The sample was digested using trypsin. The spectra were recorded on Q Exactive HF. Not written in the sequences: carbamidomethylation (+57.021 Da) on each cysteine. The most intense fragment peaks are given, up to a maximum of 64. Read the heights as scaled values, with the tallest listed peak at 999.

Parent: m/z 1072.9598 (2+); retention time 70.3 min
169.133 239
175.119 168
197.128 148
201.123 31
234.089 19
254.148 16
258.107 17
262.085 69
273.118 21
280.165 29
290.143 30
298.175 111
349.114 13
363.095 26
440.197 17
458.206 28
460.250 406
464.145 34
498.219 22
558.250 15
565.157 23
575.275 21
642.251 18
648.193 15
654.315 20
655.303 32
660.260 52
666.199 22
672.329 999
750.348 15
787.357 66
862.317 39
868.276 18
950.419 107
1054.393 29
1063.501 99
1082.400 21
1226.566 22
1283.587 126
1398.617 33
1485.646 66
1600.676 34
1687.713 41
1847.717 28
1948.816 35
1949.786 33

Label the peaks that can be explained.
| m/z | ion |
|---|---|
| 175.119 | y1+ +R |
| 290.143 | y2+ +D |
| 460.250 | y4+ +GI |
| 575.275 | y5+ +D |
| 672.329 | y6+ +P |
| 787.357 | y7+ +D |
| 950.419 | y8+ +Y |
| 1063.501 | y9+ +I |
| 1226.566 | y10+ +Y |
| 1283.587 | y11+ +G |
| 1398.617 | y12+ +D |
| 1485.646 | y13+ +S |
| 1600.676 | y14+ +D |
| 1687.713 | y15+ +S |
| 1847.717 | y16+ +C |
| 197.128 | b2+ +PV |
| 298.175 | b3+ +T |
| 458.206 | b4+ +C |
| 660.260 | b6+ +SD |
| 862.317 | b8+ +SD |
| 1082.400 | b10+ +GY |
| 273.118 | y2-NH3+ |
| 558.250 | y5-NH3+ |
| 654.315 | y6-H2O+ |
| 655.303 | y6-NH3+ |
| 280.165 | b3-H2O+ |
| 440.197 | b4-H2O+ |
| 642.251 | b6-H2O+ |
| 169.133 | a2+ |
| 201.123 | int VT |
| 234.089 | int TC-CO |
| 262.085 | int TC |
| 349.114 | int TCS |
| 363.095 | int CSD |
| 464.145 | int TCSD |
| 498.219 | int PDGID |

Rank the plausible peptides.
PVTCSDSDGYIYDPDGIDR (0.99)

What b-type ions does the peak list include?
b2, b3, b4, b6, b8 and b10.